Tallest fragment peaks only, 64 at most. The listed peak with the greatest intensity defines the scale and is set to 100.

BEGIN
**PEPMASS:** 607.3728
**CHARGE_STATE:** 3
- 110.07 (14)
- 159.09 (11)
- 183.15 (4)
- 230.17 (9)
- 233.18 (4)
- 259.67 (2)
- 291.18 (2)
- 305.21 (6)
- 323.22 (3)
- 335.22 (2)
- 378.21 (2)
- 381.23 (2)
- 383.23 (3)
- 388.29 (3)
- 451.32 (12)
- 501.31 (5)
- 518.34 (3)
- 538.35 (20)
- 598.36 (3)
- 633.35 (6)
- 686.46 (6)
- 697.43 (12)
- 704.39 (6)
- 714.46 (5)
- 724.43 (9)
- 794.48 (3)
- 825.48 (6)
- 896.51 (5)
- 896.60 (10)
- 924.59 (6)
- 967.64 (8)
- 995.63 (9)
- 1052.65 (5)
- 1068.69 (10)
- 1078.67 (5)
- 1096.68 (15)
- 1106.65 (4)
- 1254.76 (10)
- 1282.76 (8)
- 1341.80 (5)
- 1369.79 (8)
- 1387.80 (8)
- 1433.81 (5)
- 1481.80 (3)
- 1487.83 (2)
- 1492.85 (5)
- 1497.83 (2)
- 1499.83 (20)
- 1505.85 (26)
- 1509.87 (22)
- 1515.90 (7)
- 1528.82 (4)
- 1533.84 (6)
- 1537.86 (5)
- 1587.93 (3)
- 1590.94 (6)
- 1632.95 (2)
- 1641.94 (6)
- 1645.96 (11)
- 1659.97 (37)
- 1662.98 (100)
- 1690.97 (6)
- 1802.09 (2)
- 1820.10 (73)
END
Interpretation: [TMTpro]-GRPVPIATWSK[TMTpro] (prob. 0.99)
PTMs: a TMTpro tag on the N-terminus and a TMTpro tag on K11
Monoisotopic mass: 1819.0965 Da
Precursor mass error: +0.0 ppm
Protein: Titin (TTN, A0A9F5I8Y1)
Protein positions: 27676-27686
Species: Python bivittatus
Neutral mass: 1819.097 Da
Residues whose order the peaks leave open: G1-R2, P3-V4, P5-I6
Annotation:
mz,ion
451.32,y1 +K[TMTpro]
538.35,y2 +S
724.43,y3 +W
825.48,y4 +T
896.51,y5 +A
1106.65,y7 +PI
518.34,b2 +[TMTpro]-GR
259.67,b2(2+)
714.46,b4 +PV
924.59,b6 +PI
995.63,b7 +A
1096.68,b8 +T
1282.76,b9 +W
1369.79,b10 +S
501.31,b2-17
598.36,b3-17
697.43,b4-17
794.48,b5-17
1078.67,b8-18
686.46,a4
896.60,a6
967.64,a7
1068.69,a8
1254.76,a9
1341.80,a10
1820.10,parent
159.09,immonium W
305.21,tag ion

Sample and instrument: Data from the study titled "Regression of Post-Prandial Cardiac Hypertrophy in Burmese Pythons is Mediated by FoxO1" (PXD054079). Species sampled: Python bivittatus. Sample details: material: heart ventricle tissue; mixed: pooled feeding timepoints (TMT multiplex). Proteolytic enzyme: trypsin. Mass spectrometer used: Q Exactive HF-X. Peaks come from MaxQuant's processed lists, in which most multiply charged fragments are given as 1+.